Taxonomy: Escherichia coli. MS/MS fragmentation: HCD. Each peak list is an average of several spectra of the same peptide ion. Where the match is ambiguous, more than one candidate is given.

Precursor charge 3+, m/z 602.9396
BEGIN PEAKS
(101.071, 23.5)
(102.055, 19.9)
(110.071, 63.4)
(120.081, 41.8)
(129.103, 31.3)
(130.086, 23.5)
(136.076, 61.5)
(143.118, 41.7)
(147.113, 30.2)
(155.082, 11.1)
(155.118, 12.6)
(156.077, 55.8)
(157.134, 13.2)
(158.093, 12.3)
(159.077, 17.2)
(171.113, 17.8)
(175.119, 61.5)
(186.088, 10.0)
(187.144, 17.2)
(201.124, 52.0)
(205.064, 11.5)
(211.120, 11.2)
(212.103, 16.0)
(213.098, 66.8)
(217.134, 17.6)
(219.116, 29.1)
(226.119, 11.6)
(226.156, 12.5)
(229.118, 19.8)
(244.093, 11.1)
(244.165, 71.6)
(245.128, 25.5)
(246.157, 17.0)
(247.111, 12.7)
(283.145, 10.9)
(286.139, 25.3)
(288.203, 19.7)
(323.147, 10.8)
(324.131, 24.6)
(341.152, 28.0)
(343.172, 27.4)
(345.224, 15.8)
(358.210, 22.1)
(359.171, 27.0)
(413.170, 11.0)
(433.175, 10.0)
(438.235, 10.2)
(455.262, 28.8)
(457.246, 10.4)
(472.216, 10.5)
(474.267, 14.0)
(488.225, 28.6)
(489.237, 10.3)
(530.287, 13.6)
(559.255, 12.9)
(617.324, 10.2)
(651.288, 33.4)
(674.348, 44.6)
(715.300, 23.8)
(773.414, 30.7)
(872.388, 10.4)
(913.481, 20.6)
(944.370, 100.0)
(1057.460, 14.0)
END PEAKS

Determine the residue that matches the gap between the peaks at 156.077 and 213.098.
The spacing comes out at 57.021. That corresponds to glycine (G), residue mass 57.021.

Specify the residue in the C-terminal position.
Histidine (H).

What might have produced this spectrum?
ARN[Deamidated]EQDGGDLVYFQGH
How sure: 99%
Lower-ranked matches: n/a

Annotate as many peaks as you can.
{"b9": 944.370, "y2": 213.098, "imm. H": 110.071, "imm. Y": 136.076, "y1": 156.077, "imm. F": 120.081, "y5": 651.288, "y4": 488.225, "b3": 343.172, "GDL internal": 286.139, "y3-NH3": 324.131, "b6": 715.300, "imm. Q": 101.071, "imm. E": 102.055, "b10": 1057.460, "b2-NH3": 211.120, "y3-H2O": 323.147, "b4": 472.216, "y4 iso1": 489.237}

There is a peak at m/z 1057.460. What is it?
Ion: b10. m/z: 1057.460. Corresponds to the first 10 residues (ARNEQDGGDL), charge 1+.

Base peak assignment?
The signal at m/z 944.370 corresponds to b9, namely the first 9 residues (ARNEQDGGD), charge 1+.

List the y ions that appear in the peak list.
y1, y2, y4 and y5.

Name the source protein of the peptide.
Pyruvate dehydrogenase E1 component (aceE, P0AFG8), residues 128 to 143.